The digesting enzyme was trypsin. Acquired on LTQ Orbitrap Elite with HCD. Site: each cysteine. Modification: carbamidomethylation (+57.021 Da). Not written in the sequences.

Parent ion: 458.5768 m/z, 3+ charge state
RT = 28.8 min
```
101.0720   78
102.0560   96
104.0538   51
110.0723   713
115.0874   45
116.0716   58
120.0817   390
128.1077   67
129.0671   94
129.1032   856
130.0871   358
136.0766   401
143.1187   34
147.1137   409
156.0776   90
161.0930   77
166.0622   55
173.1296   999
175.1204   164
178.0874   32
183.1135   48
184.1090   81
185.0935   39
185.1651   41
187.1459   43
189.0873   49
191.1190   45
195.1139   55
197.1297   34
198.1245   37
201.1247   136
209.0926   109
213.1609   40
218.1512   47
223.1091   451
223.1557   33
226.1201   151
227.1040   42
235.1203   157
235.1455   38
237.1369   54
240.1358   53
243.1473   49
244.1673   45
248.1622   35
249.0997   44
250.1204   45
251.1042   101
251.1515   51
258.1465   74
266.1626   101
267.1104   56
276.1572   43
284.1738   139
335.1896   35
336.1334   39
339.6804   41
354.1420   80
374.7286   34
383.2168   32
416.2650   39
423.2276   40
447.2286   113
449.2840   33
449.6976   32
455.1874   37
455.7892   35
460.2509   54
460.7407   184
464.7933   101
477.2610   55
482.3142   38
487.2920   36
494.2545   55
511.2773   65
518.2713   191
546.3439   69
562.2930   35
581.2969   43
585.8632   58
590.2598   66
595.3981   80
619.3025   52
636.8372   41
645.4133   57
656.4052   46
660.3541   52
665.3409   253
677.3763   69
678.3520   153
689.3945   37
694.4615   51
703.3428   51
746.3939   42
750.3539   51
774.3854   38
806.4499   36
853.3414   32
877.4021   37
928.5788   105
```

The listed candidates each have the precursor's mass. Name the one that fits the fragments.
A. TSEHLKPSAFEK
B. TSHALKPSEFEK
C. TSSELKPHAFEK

TSEHLKPSAFEK (A). b and y ion matches: 10 for A, 5 for B and 6 for C.

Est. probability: 0.99
Marked peaks: {"102.0560": "immonium E", "110.0723": "immonium H", "120.0817": "immonium F", "129.1032": "y1-H2O", "130.0871": "y1-NH3", "147.1137": "y1", "161.0930": "a2", "189.0873": "b2", "258.1465": "y2-H2O", "276.1572": "y2", "336.1334": "int(SEH-H2O)", "339.6804": "y6++", "354.1420": "int(SEH)", "423.2276": "y3", "455.1874": "b4", "581.2969": "y5", "636.8372": "y11++", "678.3520": "y6", "806.4499": "y7"}
Likely also present: SINKPHVLVVHK (3+), giving b2 201.1247, y2 284.1738, y4 482.3142, y5 595.3981, b6 677.3763, y6 694.4615, y8 928.5788